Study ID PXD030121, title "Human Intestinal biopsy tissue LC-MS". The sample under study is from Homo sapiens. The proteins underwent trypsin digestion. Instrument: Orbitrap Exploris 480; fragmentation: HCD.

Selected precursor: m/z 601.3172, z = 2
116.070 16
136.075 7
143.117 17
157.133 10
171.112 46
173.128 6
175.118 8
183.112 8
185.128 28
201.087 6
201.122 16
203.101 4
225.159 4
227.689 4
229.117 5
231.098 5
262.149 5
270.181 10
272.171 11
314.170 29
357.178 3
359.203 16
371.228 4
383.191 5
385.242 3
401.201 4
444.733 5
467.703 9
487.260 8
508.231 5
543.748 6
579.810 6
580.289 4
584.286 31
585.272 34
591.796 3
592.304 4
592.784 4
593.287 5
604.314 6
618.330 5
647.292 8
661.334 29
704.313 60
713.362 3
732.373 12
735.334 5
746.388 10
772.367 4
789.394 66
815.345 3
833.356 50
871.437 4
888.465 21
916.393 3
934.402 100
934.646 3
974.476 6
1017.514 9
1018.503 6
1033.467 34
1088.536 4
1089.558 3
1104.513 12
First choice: IAEVGAGGNK[+43.0058]SR
Chance of being right: 75%
Neutral mass: 1200.620 Da
Labelled peaks: y1 = 175.118, y2 = 262.149, y5 = 604.314, y6 = 661.334, y7 = 732.373, y8 = 789.394, y9 = 888.465, y9++ = 444.733, y10 = 1017.514, y11 = 1088.536, b2 = 185.128, b3 = 314.170, y8-NH3 = 772.367, y9-NH3 = 871.437, a2 = 157.133, parent-H2O++ = 592.304, internal-AEVG = 357.178